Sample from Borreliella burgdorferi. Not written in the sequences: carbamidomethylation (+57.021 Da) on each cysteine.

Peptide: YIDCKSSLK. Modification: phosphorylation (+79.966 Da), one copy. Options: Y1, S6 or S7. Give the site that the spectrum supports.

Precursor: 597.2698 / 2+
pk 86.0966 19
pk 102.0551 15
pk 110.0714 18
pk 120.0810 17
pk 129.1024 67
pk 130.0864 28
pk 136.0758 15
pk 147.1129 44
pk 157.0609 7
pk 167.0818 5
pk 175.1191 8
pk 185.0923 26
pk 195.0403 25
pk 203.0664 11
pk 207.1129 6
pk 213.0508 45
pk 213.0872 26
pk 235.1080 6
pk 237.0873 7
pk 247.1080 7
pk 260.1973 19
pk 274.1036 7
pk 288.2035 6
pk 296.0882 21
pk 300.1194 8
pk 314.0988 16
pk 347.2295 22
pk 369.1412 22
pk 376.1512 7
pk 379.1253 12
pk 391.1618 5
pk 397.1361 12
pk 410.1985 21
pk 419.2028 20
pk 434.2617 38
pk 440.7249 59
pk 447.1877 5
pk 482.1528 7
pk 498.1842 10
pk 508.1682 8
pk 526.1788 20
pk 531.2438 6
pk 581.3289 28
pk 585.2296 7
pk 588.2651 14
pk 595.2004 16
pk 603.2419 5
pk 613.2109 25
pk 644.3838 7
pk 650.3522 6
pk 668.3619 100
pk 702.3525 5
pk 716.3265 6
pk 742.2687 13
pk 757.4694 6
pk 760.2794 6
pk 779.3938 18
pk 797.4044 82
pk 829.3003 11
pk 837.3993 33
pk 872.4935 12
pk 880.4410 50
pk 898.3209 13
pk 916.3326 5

y4 at 434.2617 and b5 at 760.2794: consistent with Y1, not with S6. Placement on Y1 fits y3 at 347.2295, y4 at 434.2617 and b5 at 760.2794; placement on S7 does not. site: Y1 | peptide: Y[Phospho]IDCKSSLK.

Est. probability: 99%
Peak annotations:
y1 147.1129
y2 260.1973
y3 347.2295
y4 434.2617
b5 760.2794
y1-H2O 129.1024
y1-NH3 130.0864
b5-H2O 742.2687
b6-H2O 829.3003
b7-H2O 916.3326
parent-H2O^2 588.2651
Imm-L/I 86.0966
Imm-Y 136.0758